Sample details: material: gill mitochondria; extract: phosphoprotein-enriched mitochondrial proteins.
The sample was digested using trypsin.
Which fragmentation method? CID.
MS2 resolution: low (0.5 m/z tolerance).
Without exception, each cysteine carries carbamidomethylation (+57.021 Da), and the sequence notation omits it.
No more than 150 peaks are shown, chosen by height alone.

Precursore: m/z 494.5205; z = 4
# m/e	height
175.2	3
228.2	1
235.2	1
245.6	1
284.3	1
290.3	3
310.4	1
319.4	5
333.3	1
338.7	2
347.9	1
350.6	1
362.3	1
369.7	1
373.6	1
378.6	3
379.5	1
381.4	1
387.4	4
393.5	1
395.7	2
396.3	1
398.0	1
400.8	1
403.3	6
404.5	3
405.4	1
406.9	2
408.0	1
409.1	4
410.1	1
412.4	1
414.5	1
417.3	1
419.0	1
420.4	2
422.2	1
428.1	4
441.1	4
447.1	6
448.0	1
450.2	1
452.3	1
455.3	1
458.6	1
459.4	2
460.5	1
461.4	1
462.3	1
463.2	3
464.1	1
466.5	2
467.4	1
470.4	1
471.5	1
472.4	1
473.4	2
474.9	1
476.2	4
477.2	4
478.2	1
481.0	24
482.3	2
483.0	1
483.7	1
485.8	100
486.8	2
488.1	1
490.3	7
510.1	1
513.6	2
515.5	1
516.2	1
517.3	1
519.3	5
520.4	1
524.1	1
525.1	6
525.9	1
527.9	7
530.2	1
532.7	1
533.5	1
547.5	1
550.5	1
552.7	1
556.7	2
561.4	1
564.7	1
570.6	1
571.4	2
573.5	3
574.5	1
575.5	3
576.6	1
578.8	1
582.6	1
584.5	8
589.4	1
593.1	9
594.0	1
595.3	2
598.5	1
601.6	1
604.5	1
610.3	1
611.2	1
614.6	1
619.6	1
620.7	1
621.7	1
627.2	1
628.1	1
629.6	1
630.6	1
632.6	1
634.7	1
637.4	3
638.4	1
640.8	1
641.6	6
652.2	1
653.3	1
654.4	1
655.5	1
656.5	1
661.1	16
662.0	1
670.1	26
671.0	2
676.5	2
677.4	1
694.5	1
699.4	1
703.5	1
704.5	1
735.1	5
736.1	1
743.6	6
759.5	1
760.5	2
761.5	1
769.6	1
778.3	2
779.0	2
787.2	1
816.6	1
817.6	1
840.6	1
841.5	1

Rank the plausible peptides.
LREGDKILEINGFSLDR 99%

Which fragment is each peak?
175.2 (y(1)) | 290.3 (y(2)) | 403.3 (y(3)) | 637.4 (y(5)) | 527.9 (b(9)++) | 584.5 (b(10)++) | 641.6 (b(11)++) | 670.1 (b(12)++) | 743.6 (b(13)++) | 661.1 (b(12)-H2O++) | 638.4 (y(5) isotope)

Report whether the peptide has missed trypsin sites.
Cleavage did not occur after R2 and K6; the total is 2.

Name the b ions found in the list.
b9, b10, b11, b12 and b13.